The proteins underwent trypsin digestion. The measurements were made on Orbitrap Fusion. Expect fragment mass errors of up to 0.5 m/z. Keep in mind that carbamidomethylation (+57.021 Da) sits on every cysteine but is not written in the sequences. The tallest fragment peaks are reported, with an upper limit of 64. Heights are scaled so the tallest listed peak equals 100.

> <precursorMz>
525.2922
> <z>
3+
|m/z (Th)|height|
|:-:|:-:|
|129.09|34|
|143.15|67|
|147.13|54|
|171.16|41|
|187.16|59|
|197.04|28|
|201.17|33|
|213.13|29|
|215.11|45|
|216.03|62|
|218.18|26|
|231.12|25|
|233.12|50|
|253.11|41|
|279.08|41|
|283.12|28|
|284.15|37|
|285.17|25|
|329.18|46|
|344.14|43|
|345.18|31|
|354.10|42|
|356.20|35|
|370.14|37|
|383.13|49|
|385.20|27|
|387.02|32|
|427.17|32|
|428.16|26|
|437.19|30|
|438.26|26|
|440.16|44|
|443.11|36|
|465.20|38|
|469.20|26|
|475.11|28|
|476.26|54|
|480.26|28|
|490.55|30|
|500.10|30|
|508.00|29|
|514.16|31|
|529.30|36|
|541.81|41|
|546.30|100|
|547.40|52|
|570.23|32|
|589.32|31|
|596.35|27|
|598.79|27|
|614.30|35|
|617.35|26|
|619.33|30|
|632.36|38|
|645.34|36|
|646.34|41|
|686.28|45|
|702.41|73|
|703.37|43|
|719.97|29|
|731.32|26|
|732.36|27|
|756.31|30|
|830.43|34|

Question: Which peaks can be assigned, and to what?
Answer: a2 143.15; y1 147.13; b2 171.16; y2 218.18; b4-H2O 385.20; b9^2+ 437.19; y10^2+ or b10^2+ 465.20; y5 546.30; a6 617.35; y6 or b6 645.34; y7 or y14^2+ 702.41; y9 830.43

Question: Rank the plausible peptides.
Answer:
- GLMTLEVGAGVTNLAK - 99%

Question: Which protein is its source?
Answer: DUF1400 domain-containing protein (Tery_2897, Q110K9), residues 80 to 95.

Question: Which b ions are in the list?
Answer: b2 and b9.